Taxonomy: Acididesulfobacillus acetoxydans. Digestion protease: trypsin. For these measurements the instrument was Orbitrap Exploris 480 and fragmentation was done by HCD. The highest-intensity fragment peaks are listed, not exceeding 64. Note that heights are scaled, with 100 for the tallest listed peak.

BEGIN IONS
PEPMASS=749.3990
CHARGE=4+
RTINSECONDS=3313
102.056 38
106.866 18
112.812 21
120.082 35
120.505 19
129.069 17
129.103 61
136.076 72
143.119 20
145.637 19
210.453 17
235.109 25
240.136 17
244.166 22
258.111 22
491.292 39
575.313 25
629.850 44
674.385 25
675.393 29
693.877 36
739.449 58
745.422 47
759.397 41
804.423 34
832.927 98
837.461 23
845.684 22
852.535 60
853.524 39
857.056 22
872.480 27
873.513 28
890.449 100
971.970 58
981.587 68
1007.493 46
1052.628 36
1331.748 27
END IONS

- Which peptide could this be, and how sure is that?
  AILREVGIEAYDFMQDAAQKAVELARS
Conf.: 0.90
Other candidates: nothing close

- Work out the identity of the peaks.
  890.449 y16++ | 832.927 y15++ | 136.076 imm Y | 981.587 b9 | 852.535 b8 | 739.449 b7 | 971.970 y17++ | 745.422 y7 | 1007.493 y18++ | 629.850 y12++ | 759.397 y14++ | 491.292 b9++ | 102.056 imm E | 1052.628 b10 | 693.877 y13++ | 120.082 imm F | 873.513 y8 | 674.385 y6 | 235.109 AY internal | 575.313 y5 | 258.111 DAA internal

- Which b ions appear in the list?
  b7, b8, b9 and b10.

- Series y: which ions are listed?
  y5, y6, y7, y8, y12, y13, y14, y15, y16, y17 and y18.